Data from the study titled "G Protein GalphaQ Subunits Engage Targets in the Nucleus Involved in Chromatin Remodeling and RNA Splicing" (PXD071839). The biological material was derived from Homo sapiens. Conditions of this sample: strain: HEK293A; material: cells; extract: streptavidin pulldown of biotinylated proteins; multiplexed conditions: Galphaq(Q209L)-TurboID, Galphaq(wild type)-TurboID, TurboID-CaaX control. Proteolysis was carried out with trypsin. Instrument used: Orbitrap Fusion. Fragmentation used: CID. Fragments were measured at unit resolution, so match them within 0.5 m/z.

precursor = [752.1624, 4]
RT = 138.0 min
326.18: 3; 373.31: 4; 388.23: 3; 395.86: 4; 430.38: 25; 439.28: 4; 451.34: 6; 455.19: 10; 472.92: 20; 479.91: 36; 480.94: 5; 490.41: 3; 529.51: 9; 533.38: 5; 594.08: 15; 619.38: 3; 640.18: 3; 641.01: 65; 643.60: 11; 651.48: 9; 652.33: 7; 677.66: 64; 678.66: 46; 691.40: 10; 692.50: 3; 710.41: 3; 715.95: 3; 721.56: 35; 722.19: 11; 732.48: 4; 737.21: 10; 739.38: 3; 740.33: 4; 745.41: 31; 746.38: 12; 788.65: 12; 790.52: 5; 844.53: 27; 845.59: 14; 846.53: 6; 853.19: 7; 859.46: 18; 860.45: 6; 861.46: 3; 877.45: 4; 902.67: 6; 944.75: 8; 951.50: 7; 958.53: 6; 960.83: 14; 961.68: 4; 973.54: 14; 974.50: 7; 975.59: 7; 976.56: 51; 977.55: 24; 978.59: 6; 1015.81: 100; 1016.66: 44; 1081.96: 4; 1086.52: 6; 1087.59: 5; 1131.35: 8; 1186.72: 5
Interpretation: (tmtpro)-GDVDVSVPEVEGK(tmtpro)LEVPDMNIR, 0.99
Modified residues: a TMTpro tag on the N-terminus and a TMTpro tag on K13
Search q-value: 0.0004
Order not shown by the fragments: G1-D4, P8-E9, G12-K13, P17-D18, M19-R22
Matched peaks: {"373.31": "y6++", "533.38": "y4", "651.48": "b10++", "677.66": "y15+++", "691.40": "b4", "692.50": "b4 13C", "715.95": "b11++", "745.41": "y6", "746.38": "y6 13C", "788.65": "y11++", "790.52": "b5", "844.53": "y7", "845.59": "y7 13C", "853.19": "y12++", "859.46": "b6-H2O", "860.45": "b6-H2O 13C", "877.45": "b6", "902.67": "y13++", "960.83": "b13++", "973.54": "y8", "974.50": "y8 13C", "976.56": "b7", "977.55": "b7 13C", "1015.81": "y15++", "1086.52": "y9", "1087.59": "y9 13C", "1131.35": "b16++"}